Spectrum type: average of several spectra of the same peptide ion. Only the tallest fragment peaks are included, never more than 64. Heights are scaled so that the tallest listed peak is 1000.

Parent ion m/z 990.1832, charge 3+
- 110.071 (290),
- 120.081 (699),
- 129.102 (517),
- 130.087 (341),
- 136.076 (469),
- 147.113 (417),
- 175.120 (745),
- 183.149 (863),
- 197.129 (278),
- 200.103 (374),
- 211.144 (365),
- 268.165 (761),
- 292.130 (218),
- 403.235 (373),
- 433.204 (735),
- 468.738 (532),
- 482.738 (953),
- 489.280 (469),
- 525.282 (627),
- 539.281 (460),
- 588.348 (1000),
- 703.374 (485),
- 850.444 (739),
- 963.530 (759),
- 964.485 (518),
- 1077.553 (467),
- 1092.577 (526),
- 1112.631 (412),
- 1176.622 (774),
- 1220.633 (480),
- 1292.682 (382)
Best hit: TTLAHHGM(ox)VIVPIGYAAQELFDVSQVR
Posterior probability: 90%
Molecular formula: C133H210N36O39S; Theoretical neutral mass: 2967.5277 Da; Share of listed intensity explained: 78%; Bonds covered: 12 of 26; Protein match: NAD(P)H dehydrogenase (quinone) (wrbA, P0A8G6); Residues: 129-155
Ions assigned:
110.071,imm H
120.081,imm F
136.076,imm Y
175.120,y1
183.149,internal PI-CO
197.129,internal VP
200.103,internal AQ
211.144,internal PI
268.165,internal PIG
292.130,internal GYA
433.204,b8++
482.738,b9++
489.280,y4
539.281,b10++
588.348,y5
703.374,y6
850.444,y7
963.530,y8
1077.553,b10
1092.577,y9
1112.631,b11-CH4SO
1176.622,b11
1220.633,y10

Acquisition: The sample was prepared from Escherichia coli. The fragmentation method was HCD.